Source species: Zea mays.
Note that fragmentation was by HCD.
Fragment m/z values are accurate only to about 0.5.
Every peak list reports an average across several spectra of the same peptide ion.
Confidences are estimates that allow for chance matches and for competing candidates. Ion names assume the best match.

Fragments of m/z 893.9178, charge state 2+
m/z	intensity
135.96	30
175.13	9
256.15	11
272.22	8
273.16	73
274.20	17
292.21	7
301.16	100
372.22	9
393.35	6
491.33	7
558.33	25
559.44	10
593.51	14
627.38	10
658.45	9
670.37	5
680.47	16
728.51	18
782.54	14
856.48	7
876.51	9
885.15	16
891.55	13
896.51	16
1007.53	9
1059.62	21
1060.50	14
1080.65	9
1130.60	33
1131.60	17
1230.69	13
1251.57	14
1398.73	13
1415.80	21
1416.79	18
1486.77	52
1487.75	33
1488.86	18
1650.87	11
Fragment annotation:
- y5, 593.51
- y6 +S, 680.47
- y8 +DT, 896.51
- y9 +Y, 1059.62
- y10 +A, 1130.60
- y13 +GEV, 1415.80
- y14 +A, 1486.77
- b2 +HY, 301.16
- b3 +A, 372.22
- b5 +GE, 558.33
- b7 +VA, 728.51
- b8 +Y, 891.55
- b12, 1251.57
- b13 +F, 1398.73
- a2, 273.16
- p-H2O++, 885.15
- b5 isotope, 559.44
- y9 isotope, 1060.50
- y10 isotope, 1131.60
- y13 isotope, 1416.79
- y14 isotope, 1487.75
Proposed sequence: HYAGEVAYDTSGFLEK
Confidence: 99%
PTMs: none
Elemental formula: C81H115N19O27
Calculated monoisotopic mass: 1785.8210 Da
Matched intensity: 72%
Bonds covered: 10 of 15